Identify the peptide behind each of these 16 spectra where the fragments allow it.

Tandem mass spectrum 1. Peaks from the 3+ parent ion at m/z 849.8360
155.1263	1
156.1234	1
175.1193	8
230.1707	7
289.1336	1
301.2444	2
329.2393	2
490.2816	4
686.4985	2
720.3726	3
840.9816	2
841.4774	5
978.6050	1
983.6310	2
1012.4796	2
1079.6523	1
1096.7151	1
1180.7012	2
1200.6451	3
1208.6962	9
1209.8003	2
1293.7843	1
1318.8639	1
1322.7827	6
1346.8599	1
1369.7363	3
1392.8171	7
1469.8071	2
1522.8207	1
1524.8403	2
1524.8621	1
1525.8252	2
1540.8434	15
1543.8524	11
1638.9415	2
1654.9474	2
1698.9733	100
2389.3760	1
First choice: [+229.1629]-PLAK[+229.1629]DLLHPSPEEEK[+229.1629]R at M+1 90%
Modified residues: a TMT 6/10/11-plex tag on the N-terminus, a TMT 6/10/11-plex tag on K4 and a TMT 6/10/11-plex tag on K15
Protein match: Small ribosomal subunit protein eS27 (RPS27, P42677)
Taxon: Homo sapiens
Peak identities:
175.12,y1
1200.65,y8
983.63,b5
1096.72,b6
1209.80,b7
1346.86,b8
1318.86,a8
230.17,intact tag

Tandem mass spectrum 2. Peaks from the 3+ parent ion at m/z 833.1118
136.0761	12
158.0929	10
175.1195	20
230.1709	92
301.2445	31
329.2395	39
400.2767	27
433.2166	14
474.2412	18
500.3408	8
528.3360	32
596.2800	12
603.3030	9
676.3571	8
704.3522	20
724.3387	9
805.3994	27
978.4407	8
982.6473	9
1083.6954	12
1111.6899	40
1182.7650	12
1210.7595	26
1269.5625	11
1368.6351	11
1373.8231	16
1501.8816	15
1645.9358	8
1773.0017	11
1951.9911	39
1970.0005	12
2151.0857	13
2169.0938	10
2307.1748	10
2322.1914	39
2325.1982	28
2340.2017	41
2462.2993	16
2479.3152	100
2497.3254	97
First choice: no peptide assigned

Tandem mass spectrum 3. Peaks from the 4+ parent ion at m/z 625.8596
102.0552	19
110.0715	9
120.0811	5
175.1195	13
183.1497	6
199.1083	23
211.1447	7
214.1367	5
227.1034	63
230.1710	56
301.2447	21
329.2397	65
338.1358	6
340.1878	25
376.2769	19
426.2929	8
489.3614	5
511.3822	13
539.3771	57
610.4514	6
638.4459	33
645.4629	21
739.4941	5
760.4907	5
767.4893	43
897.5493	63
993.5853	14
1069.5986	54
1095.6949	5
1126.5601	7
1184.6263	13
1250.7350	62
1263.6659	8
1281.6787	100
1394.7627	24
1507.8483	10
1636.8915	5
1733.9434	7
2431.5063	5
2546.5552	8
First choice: [+229.1629]-VPIVEPEILPDGDHDLK[+229.1629]R 99%
Modified residues: a TMT 6/10/11-plex tag on the N-terminus and a TMT 6/10/11-plex tag on K17
Error: -0.4 ppm
Peak identities:
175.12,y1
645.46,y3
760.49,y4
897.55,y5
1069.60,y7
1184.63,y8
1281.68,y9
1394.76,y10
1507.85,y11
1636.89,y12
1733.94,y13
329.24,b1
426.29,b2
539.38,b3
638.45,b4
767.49,b5
993.59,b7
1263.67,y9-H2O
301.24,a1
511.38,a3
610.45,a4
739.49,a5
183.15,int(PI-CO)
199.11,int(EP-CO)
211.14,int(PI)
227.10,int(EP)
340.19,int(PEI)
102.06,Imm-E
110.07,Imm-H
230.17,intact tag

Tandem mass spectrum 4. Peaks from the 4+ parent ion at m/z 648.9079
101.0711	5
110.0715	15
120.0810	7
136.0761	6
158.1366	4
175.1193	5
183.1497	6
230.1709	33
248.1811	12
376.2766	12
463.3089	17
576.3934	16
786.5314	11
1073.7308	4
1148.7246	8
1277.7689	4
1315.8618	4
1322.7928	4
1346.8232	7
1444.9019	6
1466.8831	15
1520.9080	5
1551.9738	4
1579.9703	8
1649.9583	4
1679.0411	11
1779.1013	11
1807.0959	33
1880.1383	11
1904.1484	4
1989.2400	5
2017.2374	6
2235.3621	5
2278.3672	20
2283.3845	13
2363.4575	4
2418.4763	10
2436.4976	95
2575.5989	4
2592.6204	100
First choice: [+229.1629]-K[+229.1629]K[+229.1629]ELEEIVQPIISK[+229.1629], carrying a sodium ion in place of a proton (+21.982 Da) at an undetermined site 90%
Protein match: Endoplasmic reticulum chaperone BiP (HSPA5, P11021)
Taxon: Homo sapiens
Peak identities:
376.28,y1
463.31,y2
576.39,y3
786.53,y5
1277.77,y9
1073.73,b3
1315.86,b5
1466.88,b6
1579.97,b7
1679.04,b8
1807.10,b9
1904.15,b10
2017.24,b11
1551.97,a7
1779.10,a9
1989.24,a11
2592.62,p
101.07,Imm-Q
230.17,intact tag

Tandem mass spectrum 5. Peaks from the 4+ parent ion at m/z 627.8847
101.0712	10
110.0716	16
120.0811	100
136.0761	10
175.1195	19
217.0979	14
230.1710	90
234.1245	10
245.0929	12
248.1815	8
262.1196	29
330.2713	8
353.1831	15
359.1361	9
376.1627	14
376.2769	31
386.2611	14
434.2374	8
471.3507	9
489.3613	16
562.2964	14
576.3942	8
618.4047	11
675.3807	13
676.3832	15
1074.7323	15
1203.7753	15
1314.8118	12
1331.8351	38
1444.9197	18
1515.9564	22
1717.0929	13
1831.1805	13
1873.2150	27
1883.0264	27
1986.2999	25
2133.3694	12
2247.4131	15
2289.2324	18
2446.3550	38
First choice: FNNFLK[+229.1629]ALQEK[+229.1629]VEIK[+229.1629] 99%
Modified residues: a TMT 6/10/11-plex tag on K6, a TMT 6/10/11-plex tag on K11 and a TMT 6/10/11-plex tag on K15
Error: +0.5 ppm
Protein match: X-ray repair cross-complementing protein 5 (XRCC5, P13010)
Taxon: Homo sapiens
Peak identities:
376.28,y1
489.36,y2
618.40,y3
1074.73,y5
1203.78,y6
1331.84,y7
1444.92,y8
1515.96,y9
1873.22,y10
1986.30,y11
2133.37,y12
2247.41,y13
262.12,b2
376.16,b3
471.35,y2-H2O
1314.81,y7-NH3
245.09,b2-NH3
359.14,b3-NH3
234.12,a2
101.07,Imm-Q
120.08,Imm-F
230.17,intact tag

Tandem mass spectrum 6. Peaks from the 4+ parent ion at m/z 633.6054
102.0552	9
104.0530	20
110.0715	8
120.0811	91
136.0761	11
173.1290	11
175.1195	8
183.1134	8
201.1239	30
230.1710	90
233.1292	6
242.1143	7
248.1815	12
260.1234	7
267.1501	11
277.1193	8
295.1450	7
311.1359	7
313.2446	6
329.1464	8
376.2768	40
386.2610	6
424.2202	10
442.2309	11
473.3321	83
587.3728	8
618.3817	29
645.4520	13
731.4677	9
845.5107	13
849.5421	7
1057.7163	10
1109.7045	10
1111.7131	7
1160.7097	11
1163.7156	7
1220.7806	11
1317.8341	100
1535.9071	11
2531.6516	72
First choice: ISATSIFFESMPYK[+229.1629]LNPK[+229.1629] 90%
Modified residues: a TMT 6/10/11-plex tag on K14 and a TMT 6/10/11-plex tag on K18
Error: +0.5 ppm
Protein match: Serine hydroxymethyltransferase, mitochondrial (SHMT2, P34897)
Taxon: Homo sapiens
Peak identities:
376.28,y1
473.33,y2
587.37,y3
1057.72,y5
1220.78,y6
1317.83,y7
1535.91,y9
201.12,b2
183.11,b2-H2O
442.23,b5-H2O
173.13,a2
242.11,int(SAT-H2O)
260.12,int(SAT)
267.15,int(FF-CO)
277.12,int(FE)
295.15,int(FF)
618.38,int(PYK[+229.1629])
731.47,int(PYK[+229.1629]L)
845.51,int(PYK[+229.1629]LN)
102.06,Imm-E
104.05,Imm-M
120.08,Imm-F
136.08,Imm-Y
230.17,intact tag

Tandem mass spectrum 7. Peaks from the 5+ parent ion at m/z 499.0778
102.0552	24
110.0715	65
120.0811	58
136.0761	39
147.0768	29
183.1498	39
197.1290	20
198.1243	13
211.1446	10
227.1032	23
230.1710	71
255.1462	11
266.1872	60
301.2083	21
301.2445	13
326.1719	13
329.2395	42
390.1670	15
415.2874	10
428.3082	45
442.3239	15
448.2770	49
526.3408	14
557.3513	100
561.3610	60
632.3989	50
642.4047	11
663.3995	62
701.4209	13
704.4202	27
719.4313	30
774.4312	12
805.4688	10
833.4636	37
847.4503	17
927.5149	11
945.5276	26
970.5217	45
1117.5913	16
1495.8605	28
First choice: [+229.1629]-AFLASPEYVNLPINGN[+0.9840]GK[+229.1629]Q 65% / [+229.1629]-AFLASPEYVNLPIN[+0.9840]GNGK[+229.1629]Q 15% / other 20%
Peak identities for the leading candidate:
147.08,y1
847.45,y6
301.21,b1
448.28,b2
561.36,b3
632.40,b4
719.43,b5
945.53,b7
701.42,b5-H2O
927.51,b7-H2O
390.17,int(PEY)
102.06,Imm-E
120.08,Imm-F
136.08,Imm-Y
230.17,intact tag

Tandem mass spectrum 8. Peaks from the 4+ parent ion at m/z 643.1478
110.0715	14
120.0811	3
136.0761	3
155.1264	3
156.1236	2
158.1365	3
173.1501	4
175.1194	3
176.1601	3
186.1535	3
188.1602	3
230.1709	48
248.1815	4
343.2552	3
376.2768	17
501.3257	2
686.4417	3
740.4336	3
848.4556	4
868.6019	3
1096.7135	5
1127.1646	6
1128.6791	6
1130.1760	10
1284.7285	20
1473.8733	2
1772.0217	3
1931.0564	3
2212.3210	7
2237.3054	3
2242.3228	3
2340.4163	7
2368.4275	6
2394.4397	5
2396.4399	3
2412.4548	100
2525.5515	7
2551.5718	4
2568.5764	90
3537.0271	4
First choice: [+229.1629]-TGLIK[+229.1629]GSGTAEVELK[+229.1629]K[+229.1629] with a sodium ion in place of a proton (+21.982 Da); the site is not settled 40% / other 60%
Peak identities:
376.28,y1
1096.71,y5
501.33,b3
1473.87,b11
230.17,intact tag

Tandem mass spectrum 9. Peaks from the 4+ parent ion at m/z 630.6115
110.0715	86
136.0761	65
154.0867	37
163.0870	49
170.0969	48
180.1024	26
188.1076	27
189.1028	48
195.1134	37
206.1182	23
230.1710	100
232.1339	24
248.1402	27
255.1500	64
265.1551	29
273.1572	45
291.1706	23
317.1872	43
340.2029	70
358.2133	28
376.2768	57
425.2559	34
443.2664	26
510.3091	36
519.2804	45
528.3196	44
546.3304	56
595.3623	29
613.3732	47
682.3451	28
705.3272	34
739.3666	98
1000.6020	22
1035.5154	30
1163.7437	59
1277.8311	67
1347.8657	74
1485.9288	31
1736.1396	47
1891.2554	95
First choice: [+229.1629]-SMAYGPAQHAISTEK[+229.1629]IK[+229.1629] 90%
Modified residues: a TMT 6/10/11-plex tag on the N-terminus, a TMT 6/10/11-plex tag on K15 and a TMT 6/10/11-plex tag on K17
Error: -0.7 ppm
Protein match: 14 kDa phosphohistidine phosphatase (PHPT1, Q9NRX4)
Taxon: Homo sapiens
Peak identities:
376.28,y1
1163.74,y6
1347.87,y8
613.37,y13^3
519.28,b3
682.35,b4
739.37,b5
1035.52,b8
110.07,Imm-H
136.08,Imm-Y
230.17,intact tag

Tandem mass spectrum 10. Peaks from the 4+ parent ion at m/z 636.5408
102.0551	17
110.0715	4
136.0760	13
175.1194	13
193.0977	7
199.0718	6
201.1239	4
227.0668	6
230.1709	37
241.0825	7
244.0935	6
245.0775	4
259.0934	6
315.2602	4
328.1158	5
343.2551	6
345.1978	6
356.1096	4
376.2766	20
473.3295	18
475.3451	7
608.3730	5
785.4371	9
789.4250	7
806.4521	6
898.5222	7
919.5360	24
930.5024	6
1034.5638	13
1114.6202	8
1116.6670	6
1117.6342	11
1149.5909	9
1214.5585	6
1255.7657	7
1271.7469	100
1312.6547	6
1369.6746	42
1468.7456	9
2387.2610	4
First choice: EDEEESLNEVGYDDIGGC[+57.0215]RK[+229.1629] 90%
Modified residues: carbamidomethylation on C18 and a TMT 6/10/11-plex tag on K20
Error: +0.3 ppm
Protein match: Transitional endoplasmic reticulum ATPase (VCP, P55072)
Taxon: Homo sapiens
Peak identities:
376.28,y1
806.45,y5
919.54,y6
1034.56,y7
1149.59,y8
1312.65,y9
1369.67,y10
1468.75,y11
245.08,b2
789.43,y5-NH3
227.07,b2-H2O
356.11,b3-H2O
102.06,a1
136.08,Imm-Y
230.17,intact tag

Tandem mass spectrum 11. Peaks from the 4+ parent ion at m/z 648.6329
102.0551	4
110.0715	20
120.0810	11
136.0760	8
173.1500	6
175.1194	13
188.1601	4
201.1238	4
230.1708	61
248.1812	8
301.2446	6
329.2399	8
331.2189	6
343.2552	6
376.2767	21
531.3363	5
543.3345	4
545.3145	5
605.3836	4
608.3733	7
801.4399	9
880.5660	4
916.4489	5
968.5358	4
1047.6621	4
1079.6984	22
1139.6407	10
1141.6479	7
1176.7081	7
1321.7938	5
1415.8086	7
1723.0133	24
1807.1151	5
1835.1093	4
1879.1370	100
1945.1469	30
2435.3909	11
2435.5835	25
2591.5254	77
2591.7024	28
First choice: [+229.1629]-HLQLAIRN[+0.9840]DEELNK[+229.1629]LLGR 55% / other 45%
Peak identities:
175.12,y1
1415.81,y10
608.37,b3
1176.71,b8
2591.53,p
102.06,Imm-E
110.07,Imm-H
230.17,intact tag

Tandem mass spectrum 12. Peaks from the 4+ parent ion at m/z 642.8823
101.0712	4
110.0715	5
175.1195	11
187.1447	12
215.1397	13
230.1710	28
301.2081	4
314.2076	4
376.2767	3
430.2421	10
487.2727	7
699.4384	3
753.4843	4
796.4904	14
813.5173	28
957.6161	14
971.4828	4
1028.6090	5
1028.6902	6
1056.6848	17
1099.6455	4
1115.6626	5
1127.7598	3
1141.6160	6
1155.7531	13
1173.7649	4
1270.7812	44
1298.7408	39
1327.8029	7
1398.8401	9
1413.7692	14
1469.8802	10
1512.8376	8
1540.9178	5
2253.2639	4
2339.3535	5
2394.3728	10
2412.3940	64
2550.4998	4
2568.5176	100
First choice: [+229.1629]-AGELK[+229.1629]VVN[+0.9840]GAAASQPPSK[+229.1629]R 99%
Modified residues: a TMT 6/10/11-plex tag on the N-terminus, a TMT 6/10/11-plex tag on K5, deamidation on N8 and a TMT 6/10/11-plex tag on K18
Error: -0.1 ppm
Protein match: Splicing factor 3B subunit 1 (SF3B1, O75533)
Taxon: Homo sapiens
Peak identities:
175.12,y1
813.52,y5
1028.61,y7
1099.65,y8
1298.74,y11
1413.77,y12
1512.84,y13
301.21,b1
487.27,b3
957.62,b5
1056.68,b6
1155.75,b7
1270.78,b8
1327.80,b9
1398.84,b10
1469.88,b11
1540.92,b12
699.44,y4-NH3
796.49,y5-NH3
1028.69,a6
1127.76,a7
2568.52,p
101.07,Imm-Q
230.17,intact tag

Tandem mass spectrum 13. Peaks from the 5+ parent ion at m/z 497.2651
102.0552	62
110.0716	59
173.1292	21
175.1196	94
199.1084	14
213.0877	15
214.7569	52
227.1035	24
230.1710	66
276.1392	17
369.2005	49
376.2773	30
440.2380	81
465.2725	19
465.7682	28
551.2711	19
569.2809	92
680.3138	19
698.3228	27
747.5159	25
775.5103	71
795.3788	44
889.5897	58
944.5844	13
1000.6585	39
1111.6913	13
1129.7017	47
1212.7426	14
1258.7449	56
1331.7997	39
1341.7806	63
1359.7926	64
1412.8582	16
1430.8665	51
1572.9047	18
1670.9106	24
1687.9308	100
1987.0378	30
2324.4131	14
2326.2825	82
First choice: [+229.1629]-KSTPK[+229.1629]EETVNDPEEAGHR 95%
Modified residues: a TMT 6/10/11-plex tag on the N-terminus and a TMT 6/10/11-plex tag on K5
Error: +1.0 ppm
Protein match: Nucleolar protein 56 (NOP56, O00567)
Taxon: Homo sapiens
Peak identities:
175.12,y1
369.20,y3
440.24,y4
569.28,y5
698.32,y6
795.38,y7
1000.66,b5
1129.70,b6
1258.74,b7
1359.79,b8
1572.90,b10
1687.93,b11
551.27,y5-H2O
276.14,y5-H2O^2
680.31,y6-H2O
1111.69,b6-H2O
1341.78,b8-H2O
1670.91,b11-NH3
1331.80,a8
199.11,int(TP)
213.09,int(DP)
227.10,int(PE)
102.06,Imm-E
110.07,Imm-H
230.17,intact tag

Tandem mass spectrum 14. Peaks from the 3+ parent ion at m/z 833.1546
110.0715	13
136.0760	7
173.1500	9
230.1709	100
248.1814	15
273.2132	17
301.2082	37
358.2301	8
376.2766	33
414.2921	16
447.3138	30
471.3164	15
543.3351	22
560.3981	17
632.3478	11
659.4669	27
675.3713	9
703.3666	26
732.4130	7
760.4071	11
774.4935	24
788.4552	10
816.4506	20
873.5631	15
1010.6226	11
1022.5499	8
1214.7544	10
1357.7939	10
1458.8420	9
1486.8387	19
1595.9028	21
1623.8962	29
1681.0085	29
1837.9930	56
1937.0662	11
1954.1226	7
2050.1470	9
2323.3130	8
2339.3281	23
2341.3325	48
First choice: [+229.1629]-ALEC[+57.0215]LPSK[+229.1629]EHVDVIAK[+229.1629] at M+1 99%
Modified residues: a TMT 6/10/11-plex tag on the N-terminus, carbamidomethylation on C4, a TMT 6/10/11-plex tag on K8 and a TMT 6/10/11-plex tag on K16
Protein match: Protein RRP5 homolog (PDCD11, Q14690)
Taxon: Homo sapiens
Peak identities:
376.28,y1
447.31,y2
560.40,y3
659.47,y4
774.49,y5
873.56,y6
1010.62,y7
1681.01,y11
1954.12,y13
301.21,b1
414.29,b2
543.34,b3
703.37,b4
816.45,b5
1357.79,b8
1486.84,b9
1623.90,b10
1837.99,b12
1937.07,b13
2050.15,b14
273.21,a1
675.37,a4
788.46,a5
1458.84,a9
1595.90,a10
110.07,Imm-H
230.17,intact tag

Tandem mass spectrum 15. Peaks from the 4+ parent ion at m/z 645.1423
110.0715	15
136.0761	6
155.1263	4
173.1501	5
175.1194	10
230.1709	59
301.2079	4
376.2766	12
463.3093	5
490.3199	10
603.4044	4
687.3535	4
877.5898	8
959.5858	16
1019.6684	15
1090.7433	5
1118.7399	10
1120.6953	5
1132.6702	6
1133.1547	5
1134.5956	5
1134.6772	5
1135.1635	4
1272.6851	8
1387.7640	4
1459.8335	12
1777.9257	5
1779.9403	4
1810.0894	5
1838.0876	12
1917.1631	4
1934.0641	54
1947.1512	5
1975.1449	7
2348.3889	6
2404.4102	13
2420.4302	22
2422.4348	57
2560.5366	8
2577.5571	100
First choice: [+229.1629]-ATFIK[+229.1629]VPQNQN[+0.9840]GK[+229.1629]SK[+229.1629] 70% / [+229.1629]-ATFIK[+229.1629]VPQN[+0.9840]QNGK[+229.1629]SK[+229.1629] 10% / other 20%
Peak identities for the leading candidate:
376.28,y1
463.31,y2
877.59,y4
1459.83,y9
301.21,b1
1019.67,b5
1118.74,b6
1090.74,a6
2577.56,p
230.17,intact tag

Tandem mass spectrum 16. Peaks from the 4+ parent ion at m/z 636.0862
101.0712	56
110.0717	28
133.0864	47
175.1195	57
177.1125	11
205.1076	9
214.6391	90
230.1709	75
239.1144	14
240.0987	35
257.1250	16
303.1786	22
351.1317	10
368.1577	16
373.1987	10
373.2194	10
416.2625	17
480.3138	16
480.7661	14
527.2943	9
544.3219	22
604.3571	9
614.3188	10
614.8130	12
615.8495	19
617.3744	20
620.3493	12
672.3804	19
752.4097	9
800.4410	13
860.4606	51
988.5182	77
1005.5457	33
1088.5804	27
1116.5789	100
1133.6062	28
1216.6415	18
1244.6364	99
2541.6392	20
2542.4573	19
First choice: [+229.1629]-LHHQN[+0.9840]QQQIQQQQQQLQR 95%
Modified residues: a TMT 6/10/11-plex tag on the N-terminus and deamidation on N5
Error: -0.1 ppm
Protein match: Mediator of RNA polymerase II transcription subunit 15 (MED15, Q96RN5)
Taxon: Homo sapiens
Peak identities:
175.12,y1
303.18,y2
416.26,y3
544.32,y4
672.38,y5
800.44,y6
480.31,b2
617.37,b3
373.22,b4^2
860.46,b5
988.52,b6
1116.58,b7
1244.64,b8
527.29,y4-NH3
1088.58,a7
1216.64,a8
257.13,int(QQ)
101.07,Imm-Q
110.07,Imm-H
230.17,intact tag

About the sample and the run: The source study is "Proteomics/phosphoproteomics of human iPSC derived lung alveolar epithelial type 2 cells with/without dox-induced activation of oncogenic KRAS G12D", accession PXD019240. The sample under study is from Homo sapiens. Peptides were generated by digestion with trypsin. The measurements were made on Q Exactive HF-X. These are deconvoluted peaks, so an ion of higher charge, the precursor included, can appear at its 1+ m/z.